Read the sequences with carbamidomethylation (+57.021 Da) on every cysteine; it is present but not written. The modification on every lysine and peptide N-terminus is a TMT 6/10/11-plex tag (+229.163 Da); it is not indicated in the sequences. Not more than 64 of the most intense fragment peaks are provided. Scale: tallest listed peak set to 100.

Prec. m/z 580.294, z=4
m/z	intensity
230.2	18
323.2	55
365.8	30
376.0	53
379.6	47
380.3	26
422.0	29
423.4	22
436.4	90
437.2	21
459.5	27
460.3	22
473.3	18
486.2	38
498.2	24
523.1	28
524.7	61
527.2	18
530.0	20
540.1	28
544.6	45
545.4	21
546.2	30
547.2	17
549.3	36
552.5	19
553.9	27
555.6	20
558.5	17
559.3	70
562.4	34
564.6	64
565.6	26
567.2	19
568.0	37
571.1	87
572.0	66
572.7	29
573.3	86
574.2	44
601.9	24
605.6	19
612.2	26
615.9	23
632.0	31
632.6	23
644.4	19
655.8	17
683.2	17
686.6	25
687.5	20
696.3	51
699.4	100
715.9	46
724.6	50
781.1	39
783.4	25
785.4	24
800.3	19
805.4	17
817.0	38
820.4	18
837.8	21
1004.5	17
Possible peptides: {"MHM[+15.9949]ILYDLQQNLSSSHR": 0.70, "M[+15.9949]HMILYDLQQNLSSSHR": 0.25}
Localization is not certain.
Precursor neutral mass: 2317.147 Da
Peak annotations for the leading candidate:
b5++: 436.4
y5: 573.3
b3++: 323.2
b9++: 696.3
y12++: 724.6
b4++: 379.6
y5 isotope: 574.2
y13++: 781.1
b11++: 817.0
y4: 486.2
b8++: 632.0
y7-NH3: 783.4
b2: 498.2
y14++: 837.8
y7: 800.3

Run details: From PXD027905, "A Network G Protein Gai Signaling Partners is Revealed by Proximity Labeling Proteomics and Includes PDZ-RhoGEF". The origin of the sample is Homo sapiens. Digestion enzyme: trypsin. Mass spectrometer: Orbitrap Fusion. Fragmentation method: CID. Fragment tolerance: 0.5 m/z.